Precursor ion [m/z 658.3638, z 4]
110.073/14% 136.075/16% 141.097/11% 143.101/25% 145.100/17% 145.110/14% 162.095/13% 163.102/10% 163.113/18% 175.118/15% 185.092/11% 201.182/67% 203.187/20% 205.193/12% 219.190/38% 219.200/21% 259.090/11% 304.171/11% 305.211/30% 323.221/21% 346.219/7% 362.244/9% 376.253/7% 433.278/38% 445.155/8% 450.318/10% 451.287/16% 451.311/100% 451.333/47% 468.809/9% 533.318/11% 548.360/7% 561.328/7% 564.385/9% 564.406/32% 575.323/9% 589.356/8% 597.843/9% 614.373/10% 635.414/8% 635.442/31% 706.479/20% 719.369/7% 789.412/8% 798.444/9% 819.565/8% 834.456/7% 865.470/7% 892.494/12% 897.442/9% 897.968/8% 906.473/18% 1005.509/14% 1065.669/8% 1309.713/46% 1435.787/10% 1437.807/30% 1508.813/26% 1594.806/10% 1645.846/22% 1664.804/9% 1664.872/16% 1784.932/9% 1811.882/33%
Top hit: (itraq8)-QK(itraq8)AEEDQASSEIAALK(itraq8) (secure, 99%)
Elemental formula: C92[13C]21H192N29[15N]3O38; Mass error: -16.3 ppm; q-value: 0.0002; Observed mass: 2629.426 Da
Matched peaks: y1 (451.311), b6 (1309.713), b1 (433.278), y2 (564.406), y3 (635.442), tag ion (305.211), b7 (1437.807), b8 (1508.813), y4 (706.479), b11 2+ (906.473), b10-H2O (1664.872), b3 2+ (468.809), b5 2+ (597.843), b11-H2O 2+ (897.442), b4 (1065.669), b9-H2O 2+ (789.412), b11-NH3 2+ (897.968), y5 (819.565), int(AEED) (445.155)

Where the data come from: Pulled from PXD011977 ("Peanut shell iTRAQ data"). Material from Arachis hypogaea was analysed. The sample: run type: fraction series; material: shell; extract: high-pH reversed-phase peptide fraction; itraq channels: mixed treatment conditions. The protease used was trypsin. Source instrument: TripleTOF 5600.